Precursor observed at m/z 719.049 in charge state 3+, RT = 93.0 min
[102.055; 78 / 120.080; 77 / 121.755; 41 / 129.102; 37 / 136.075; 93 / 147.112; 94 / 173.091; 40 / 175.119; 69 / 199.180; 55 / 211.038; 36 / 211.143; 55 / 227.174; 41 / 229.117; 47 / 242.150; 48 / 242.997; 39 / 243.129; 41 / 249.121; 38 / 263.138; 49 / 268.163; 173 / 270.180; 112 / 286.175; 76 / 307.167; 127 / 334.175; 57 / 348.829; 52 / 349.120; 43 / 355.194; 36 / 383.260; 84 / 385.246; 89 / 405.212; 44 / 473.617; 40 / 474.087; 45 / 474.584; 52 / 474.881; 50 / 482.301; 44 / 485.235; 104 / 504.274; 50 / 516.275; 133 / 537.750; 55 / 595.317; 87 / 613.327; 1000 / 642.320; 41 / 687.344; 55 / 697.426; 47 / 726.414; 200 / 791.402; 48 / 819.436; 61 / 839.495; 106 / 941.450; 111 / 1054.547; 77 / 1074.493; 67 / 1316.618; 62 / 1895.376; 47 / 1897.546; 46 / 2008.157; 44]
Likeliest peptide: ATLVQALDDM[Oxidation]LEILPPGQSK
Confidence: 0.99
Modified residues: oxidation on M10
Elemental formula: C94H159N23O32S
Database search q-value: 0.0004
Fragment matches: 102.055 = Imm-E, 129.102 = y(1)-H2O, 147.112 = y(1), 173.091 = b(2), 199.180 = IL-CO internal, 211.143 = LP internal, 227.174 = IL internal, 229.117 = LD internal, 268.163 = b(3)-H2O, 286.175 = b(3), 307.167 = y(6)++, 355.194 = y(7)-NH3++, 385.246 = b(4), 516.275 = y(5), 595.317 = y(6)-H2O, 613.327 = y(6), 697.426 = b(7), 726.414 = y(7), 839.495 = y(8), 1316.618 = b(12)

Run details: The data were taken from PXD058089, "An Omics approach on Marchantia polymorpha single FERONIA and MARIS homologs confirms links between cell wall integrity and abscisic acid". Derived from Marchantia polymorpha. Experimental condition: run type: fraction series; material: thallus with rhizoids; pooled conditions: Tak-1, Tak-2, Mpfer-1, Mpmri-1; extract: strong cation exchange fractionation; fraction: SCX fraction 6. Proteolysis: trypsin. Mass spectrometer: Q Exactive Plus. Fragmentation method: HCD.